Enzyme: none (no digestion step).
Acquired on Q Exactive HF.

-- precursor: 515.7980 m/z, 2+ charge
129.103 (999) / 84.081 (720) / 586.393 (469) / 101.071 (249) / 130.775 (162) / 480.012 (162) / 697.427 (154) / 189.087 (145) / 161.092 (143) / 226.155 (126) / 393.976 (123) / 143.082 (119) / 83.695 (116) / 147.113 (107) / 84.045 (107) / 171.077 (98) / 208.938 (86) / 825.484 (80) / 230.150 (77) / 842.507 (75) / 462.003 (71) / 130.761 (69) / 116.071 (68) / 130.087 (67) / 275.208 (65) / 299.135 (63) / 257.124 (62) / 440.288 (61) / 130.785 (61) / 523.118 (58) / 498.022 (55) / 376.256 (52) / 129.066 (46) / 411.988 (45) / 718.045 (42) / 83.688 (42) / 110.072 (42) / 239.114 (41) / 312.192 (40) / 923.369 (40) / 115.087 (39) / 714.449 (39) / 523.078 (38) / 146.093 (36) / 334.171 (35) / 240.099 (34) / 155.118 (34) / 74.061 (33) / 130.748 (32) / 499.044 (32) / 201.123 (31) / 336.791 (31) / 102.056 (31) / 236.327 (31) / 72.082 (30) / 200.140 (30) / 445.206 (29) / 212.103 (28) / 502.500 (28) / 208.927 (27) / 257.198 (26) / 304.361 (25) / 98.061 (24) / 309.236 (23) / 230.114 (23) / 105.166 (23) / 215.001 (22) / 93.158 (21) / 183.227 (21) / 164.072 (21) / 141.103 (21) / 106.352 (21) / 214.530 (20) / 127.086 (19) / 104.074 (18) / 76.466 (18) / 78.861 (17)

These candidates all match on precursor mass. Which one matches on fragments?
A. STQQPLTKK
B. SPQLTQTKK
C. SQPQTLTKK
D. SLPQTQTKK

Answer A: STQQPLTKK.

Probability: 99%
Marked peaks: {"129.103": "y1-H2O", "84.081": "K-NH3 immonium", "586.393": "y5", "101.071": "Q immonium", "697.427": "y6-NH3", "189.087": "b2", "161.092": "a2", "147.113": "y1", "84.045": "Q-NH3 immonium", "171.077": "b2-H2O", "825.484": "y7-NH3", "842.507": "y7", "130.087": "y1-NH3", "275.208": "y2", "299.135": "b3-H2O", "440.288": "internal-PLTK", "376.256": "y3", "312.192": "internal-PLT", "714.449": "y6", "74.061": "T immonium", "445.206": "b4", "257.198": "y2-H2O"}